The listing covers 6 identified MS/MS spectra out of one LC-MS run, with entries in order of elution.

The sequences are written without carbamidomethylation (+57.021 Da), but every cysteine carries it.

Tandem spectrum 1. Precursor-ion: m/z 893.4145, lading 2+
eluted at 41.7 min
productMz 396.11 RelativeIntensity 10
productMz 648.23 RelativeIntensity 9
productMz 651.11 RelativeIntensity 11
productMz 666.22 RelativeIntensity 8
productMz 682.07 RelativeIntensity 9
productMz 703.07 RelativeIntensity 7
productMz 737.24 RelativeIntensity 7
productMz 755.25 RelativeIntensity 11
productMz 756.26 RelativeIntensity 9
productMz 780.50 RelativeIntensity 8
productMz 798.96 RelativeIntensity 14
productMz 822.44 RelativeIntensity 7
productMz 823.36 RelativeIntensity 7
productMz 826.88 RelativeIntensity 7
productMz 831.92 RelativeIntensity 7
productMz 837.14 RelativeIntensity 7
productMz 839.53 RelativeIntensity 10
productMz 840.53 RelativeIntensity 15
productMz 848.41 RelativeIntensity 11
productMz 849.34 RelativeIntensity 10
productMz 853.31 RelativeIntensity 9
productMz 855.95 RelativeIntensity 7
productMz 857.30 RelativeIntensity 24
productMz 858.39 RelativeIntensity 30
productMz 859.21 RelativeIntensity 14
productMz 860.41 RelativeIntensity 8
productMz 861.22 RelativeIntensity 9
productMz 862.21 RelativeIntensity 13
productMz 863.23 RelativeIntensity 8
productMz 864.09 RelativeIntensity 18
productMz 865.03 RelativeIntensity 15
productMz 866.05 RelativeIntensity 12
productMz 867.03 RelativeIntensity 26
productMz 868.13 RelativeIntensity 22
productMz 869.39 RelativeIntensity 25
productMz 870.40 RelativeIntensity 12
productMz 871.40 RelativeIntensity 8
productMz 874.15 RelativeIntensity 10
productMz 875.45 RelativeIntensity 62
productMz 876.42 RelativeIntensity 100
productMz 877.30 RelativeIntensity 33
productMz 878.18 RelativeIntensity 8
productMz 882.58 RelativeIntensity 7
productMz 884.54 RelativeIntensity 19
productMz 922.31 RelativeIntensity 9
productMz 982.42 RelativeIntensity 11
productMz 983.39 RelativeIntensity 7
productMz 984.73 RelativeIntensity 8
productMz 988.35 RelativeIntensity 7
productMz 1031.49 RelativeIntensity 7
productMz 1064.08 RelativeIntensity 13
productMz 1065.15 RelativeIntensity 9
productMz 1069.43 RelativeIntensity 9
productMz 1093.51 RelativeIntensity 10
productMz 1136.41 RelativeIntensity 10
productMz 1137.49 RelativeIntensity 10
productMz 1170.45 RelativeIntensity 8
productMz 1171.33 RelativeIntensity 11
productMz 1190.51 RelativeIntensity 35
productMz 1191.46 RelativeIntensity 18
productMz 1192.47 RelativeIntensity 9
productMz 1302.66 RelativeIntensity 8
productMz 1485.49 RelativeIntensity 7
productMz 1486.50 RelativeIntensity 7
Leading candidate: HYLAMTSGGLGAYSDSR - fairly high
Calculated monoisotopic mass: 1784.8152 Da
Matched peaks: y7 (755.25), y10 (982.42), y11 (1069.43), y12 (1170.45), y15 (1485.49), b8 (861.22), b10 (1031.49), y7-H2O (737.24), b3-H2O (396.11), precursor-H2O++ (884.54), y10 isotope (983.39), y15 isotope (1486.50)

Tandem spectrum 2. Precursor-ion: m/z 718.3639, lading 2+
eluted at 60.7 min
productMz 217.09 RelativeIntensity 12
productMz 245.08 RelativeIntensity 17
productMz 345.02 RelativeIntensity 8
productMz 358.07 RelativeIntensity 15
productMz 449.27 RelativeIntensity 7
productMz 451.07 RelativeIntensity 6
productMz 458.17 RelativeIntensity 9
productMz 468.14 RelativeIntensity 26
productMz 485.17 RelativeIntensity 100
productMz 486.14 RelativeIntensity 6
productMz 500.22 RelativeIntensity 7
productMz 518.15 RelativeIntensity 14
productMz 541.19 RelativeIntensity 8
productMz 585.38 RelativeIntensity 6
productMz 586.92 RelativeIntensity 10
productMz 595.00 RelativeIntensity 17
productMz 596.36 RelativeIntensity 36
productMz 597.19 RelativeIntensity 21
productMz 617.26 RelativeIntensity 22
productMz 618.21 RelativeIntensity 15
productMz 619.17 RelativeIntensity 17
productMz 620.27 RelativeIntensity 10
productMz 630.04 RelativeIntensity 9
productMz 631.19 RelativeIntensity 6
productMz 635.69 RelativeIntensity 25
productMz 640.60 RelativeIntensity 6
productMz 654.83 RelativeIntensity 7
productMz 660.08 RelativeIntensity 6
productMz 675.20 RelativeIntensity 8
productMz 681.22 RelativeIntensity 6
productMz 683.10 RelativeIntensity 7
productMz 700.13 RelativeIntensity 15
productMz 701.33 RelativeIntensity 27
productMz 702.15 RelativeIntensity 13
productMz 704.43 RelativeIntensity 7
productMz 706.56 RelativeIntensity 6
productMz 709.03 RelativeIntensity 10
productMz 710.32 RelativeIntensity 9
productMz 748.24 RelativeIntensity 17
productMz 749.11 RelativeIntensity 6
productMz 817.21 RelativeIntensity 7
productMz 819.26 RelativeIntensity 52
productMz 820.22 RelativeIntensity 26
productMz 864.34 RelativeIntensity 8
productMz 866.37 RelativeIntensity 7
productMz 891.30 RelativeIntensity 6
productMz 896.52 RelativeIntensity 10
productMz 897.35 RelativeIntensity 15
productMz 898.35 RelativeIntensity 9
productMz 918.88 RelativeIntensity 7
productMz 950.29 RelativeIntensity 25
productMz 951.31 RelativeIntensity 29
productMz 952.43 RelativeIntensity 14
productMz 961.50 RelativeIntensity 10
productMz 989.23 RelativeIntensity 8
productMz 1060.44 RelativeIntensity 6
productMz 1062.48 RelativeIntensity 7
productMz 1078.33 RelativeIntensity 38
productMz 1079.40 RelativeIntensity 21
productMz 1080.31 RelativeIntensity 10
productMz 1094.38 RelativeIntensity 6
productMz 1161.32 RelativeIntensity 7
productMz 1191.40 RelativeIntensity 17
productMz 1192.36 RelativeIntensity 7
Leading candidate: MLIQMAETELEK - high
Calculated monoisotopic mass: 1434.7098 Da
Matched peaks: y4 (518.15), y5 (619.17), y6 (748.24), y7 (819.26), y8 (950.29), y9 (1078.33), y10 (1191.40), y10++ (596.36), b2 (245.08), b3 (358.07), b4 (486.14), b5 (617.26), b7 (817.21), y4-H2O (500.22), y9-H2O (1060.44), b4-H2O (468.14), a2 (217.09), a4 (458.17), precursor-H2O++ (709.03), y6 isotope (749.11), y7 isotope (820.22), y9 isotope (1079.40), y10 isotope (1192.36)

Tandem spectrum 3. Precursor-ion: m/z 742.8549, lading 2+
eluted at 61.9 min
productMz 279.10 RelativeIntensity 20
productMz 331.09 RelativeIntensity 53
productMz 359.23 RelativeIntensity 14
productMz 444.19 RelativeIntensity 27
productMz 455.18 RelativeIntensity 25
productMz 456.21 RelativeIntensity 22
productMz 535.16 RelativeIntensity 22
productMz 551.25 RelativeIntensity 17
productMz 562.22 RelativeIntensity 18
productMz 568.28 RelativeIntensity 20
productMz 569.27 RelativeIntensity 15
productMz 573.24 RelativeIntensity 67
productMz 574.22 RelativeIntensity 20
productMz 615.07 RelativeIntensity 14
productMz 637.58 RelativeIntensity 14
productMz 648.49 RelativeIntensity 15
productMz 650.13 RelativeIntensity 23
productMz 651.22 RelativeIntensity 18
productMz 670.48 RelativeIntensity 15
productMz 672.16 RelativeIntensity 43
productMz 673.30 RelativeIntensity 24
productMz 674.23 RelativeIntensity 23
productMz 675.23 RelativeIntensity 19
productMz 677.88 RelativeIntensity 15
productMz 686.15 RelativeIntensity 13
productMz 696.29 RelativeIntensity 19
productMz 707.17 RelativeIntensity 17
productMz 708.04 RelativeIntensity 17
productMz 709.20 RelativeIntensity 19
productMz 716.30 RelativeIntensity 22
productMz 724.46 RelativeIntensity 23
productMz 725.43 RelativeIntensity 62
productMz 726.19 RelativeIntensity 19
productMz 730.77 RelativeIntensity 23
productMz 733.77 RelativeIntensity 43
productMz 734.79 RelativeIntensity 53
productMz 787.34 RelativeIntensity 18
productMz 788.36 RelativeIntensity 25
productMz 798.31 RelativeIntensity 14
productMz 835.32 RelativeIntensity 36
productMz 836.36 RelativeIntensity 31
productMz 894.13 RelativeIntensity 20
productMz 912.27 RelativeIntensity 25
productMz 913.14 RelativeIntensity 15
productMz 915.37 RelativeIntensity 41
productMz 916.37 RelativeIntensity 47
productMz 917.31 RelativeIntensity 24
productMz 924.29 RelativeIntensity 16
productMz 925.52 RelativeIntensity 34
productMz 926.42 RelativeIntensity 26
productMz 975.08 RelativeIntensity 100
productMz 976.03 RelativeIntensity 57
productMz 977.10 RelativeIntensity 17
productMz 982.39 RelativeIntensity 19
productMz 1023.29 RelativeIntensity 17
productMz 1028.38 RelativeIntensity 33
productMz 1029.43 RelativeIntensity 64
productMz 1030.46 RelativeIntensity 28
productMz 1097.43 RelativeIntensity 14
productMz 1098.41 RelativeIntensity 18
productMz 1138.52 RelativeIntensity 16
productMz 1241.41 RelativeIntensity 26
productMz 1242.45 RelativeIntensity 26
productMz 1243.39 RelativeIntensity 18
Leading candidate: DQGSDFYVELGVR - high
Calculated monoisotopic mass: 1483.6943 Da
Matched peaks: y3 (331.09), y4 (444.19), y5 (573.24), y6 (672.16), y7 (835.32), y8 (982.39), y9 (1097.43), y11 (1241.41), b6 (650.13), b8 (912.27), b9-H2O (1023.29), precursor-H2O++ (733.77), precursor-NH3++ (734.79), y5 isotope (574.22), y6 isotope (673.30), b8 isotope (913.14)

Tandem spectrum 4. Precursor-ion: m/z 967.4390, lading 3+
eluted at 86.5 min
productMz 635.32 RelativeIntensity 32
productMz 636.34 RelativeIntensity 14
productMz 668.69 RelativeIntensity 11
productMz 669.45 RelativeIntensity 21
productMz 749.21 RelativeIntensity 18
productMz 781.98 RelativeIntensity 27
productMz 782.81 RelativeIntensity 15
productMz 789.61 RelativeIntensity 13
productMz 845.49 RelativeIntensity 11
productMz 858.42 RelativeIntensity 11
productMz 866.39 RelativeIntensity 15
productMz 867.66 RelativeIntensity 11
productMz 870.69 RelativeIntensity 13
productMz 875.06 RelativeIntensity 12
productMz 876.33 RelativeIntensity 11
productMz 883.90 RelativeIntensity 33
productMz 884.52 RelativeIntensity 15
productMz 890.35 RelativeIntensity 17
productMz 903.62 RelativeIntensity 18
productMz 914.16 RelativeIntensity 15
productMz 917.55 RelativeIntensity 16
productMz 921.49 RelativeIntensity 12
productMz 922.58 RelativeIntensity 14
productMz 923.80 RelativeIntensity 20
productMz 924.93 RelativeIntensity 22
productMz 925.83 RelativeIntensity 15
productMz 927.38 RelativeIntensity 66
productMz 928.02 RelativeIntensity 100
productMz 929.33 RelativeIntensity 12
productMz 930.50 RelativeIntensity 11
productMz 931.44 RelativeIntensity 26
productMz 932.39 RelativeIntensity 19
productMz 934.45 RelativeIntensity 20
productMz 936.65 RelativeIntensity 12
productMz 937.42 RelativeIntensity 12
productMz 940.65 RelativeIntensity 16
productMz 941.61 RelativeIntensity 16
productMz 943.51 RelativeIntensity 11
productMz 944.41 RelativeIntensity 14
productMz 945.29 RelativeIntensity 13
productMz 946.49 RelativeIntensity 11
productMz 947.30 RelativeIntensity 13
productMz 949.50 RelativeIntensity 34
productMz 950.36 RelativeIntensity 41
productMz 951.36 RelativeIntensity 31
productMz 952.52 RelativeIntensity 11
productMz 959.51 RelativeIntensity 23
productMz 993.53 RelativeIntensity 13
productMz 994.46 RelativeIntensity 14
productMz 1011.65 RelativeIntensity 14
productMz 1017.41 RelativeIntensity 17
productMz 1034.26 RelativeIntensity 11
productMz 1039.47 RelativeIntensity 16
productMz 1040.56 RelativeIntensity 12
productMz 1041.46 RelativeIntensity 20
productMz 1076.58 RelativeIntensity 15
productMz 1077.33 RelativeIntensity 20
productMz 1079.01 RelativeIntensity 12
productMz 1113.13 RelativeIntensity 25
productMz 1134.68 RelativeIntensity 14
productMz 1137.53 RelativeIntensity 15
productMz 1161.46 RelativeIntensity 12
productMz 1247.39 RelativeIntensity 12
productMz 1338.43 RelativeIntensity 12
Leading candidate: WANVYDPDDDFPEPAEYTDMIGVLK - fairly high
Calculated monoisotopic mass: 2899.2898 Da
Matched peaks: y8 (876.33), y9 (1039.47), y14++ (781.98), b6 (749.21), b11 (1338.43), b16++ (931.44), b8-NH3 (944.41), y19++ or b9 (1076.58), y9 isotope (1040.56)

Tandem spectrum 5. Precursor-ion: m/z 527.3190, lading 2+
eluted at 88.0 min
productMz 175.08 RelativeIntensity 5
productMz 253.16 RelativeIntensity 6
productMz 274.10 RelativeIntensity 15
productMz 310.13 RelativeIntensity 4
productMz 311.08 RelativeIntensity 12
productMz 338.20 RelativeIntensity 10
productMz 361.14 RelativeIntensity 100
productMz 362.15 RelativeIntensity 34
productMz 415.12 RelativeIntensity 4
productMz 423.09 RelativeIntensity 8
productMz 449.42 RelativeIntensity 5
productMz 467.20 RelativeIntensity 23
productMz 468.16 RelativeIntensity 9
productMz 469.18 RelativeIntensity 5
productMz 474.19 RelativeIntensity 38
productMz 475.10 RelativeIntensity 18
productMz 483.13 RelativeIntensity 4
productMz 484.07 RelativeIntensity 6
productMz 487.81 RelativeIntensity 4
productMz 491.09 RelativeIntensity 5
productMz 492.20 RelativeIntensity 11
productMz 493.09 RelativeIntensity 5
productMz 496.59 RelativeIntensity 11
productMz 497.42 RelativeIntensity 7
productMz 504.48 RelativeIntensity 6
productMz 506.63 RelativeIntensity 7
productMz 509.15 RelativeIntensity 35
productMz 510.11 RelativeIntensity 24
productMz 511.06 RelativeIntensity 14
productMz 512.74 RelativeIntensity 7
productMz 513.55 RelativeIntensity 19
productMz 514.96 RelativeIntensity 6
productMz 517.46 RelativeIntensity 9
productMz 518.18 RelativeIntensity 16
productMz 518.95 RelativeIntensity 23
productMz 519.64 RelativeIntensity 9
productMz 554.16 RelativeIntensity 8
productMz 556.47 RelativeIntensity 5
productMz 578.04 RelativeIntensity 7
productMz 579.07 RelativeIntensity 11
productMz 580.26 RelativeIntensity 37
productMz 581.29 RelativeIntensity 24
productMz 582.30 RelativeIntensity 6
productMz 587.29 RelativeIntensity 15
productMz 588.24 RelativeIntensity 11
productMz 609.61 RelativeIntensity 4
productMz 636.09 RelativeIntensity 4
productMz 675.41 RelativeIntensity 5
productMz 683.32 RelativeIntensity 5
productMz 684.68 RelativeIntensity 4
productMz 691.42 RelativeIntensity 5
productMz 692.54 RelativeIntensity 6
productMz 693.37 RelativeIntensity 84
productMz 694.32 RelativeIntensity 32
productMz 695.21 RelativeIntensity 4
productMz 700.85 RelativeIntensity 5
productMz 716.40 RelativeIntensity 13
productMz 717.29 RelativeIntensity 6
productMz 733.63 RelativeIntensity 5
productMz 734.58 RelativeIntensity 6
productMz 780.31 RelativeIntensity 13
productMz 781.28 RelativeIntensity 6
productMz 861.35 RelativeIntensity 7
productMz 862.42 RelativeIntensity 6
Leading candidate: (-17.03)-QLIELLSVR - high
Calculated monoisotopic mass: 1052.6230 Da
Matched peaks: y1 (175.08), y2 (274.10), y3 (361.14), y4 (474.19), y5 (587.29), y6 (716.40), b3 (338.20), b4 (467.20), b5 (580.26), b6 (693.37), b7 (780.31), b6-H2O (675.41), b8-H2O (861.35), a3 (310.13), precursor-H2O++ (518.18), y3 isotope (362.15), b4 isotope (468.16), b6 isotope (694.32), y6 isotope (717.29), b7 isotope (781.28)

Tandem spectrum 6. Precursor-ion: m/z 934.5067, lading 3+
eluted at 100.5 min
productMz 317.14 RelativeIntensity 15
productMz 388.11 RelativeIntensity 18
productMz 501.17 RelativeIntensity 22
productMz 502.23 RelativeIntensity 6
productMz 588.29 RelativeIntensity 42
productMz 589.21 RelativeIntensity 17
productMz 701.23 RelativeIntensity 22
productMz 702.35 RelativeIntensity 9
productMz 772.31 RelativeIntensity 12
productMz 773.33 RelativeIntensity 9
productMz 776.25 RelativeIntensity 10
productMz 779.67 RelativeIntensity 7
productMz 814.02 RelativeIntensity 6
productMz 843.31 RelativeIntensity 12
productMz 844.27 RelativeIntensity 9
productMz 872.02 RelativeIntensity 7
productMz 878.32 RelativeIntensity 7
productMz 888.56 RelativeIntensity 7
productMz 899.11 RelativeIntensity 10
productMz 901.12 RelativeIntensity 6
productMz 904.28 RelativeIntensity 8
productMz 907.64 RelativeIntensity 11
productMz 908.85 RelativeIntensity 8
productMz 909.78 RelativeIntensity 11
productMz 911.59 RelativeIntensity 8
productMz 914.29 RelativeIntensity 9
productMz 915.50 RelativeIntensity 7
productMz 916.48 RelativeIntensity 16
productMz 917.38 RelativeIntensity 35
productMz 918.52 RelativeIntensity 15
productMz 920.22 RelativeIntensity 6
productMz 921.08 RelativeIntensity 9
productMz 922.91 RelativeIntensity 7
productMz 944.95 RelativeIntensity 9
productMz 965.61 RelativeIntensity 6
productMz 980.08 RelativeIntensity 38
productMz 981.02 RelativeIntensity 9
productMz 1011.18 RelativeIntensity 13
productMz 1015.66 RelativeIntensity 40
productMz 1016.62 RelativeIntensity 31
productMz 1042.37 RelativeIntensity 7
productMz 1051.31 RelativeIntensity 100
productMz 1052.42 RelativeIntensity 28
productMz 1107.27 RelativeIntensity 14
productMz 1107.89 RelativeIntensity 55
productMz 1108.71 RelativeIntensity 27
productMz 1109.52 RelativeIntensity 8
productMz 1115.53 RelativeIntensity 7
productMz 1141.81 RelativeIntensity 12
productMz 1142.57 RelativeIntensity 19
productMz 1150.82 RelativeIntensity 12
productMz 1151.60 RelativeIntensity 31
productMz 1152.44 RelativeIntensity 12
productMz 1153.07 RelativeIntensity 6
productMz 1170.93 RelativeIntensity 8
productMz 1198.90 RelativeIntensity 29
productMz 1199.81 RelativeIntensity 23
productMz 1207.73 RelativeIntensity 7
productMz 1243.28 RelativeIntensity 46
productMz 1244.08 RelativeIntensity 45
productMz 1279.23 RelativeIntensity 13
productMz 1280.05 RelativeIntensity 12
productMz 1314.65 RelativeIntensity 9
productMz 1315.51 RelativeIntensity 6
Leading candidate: YGIAVGNTPGVLTETTAELAAALSLAAAR - fairly high
Calculated monoisotopic mass: 2800.4971 Da
Matched peaks: y3 (317.14), y4 (388.11), y5 (501.17), y6 (588.29), y7 (701.23), y8 (772.31), y9 (843.31), y10 (914.29), b8 (776.25), b12 (1142.57), b19++ (944.95), b20++ (980.08), b21++ (1015.66), b22++ (1051.31), b23++ (1107.89), b24++ (1151.60), b25++ (1207.73), b26++ (1243.28), b28++ (1314.65), y25++ or b25-H2O++ (1198.90), y5 isotope (502.23), y6 isotope (589.21), y7 isotope (702.35)

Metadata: Digestion of the proteins employed trypsin. Note that fragmentation was by CID. Fragment tolerance: 0.5 m/z.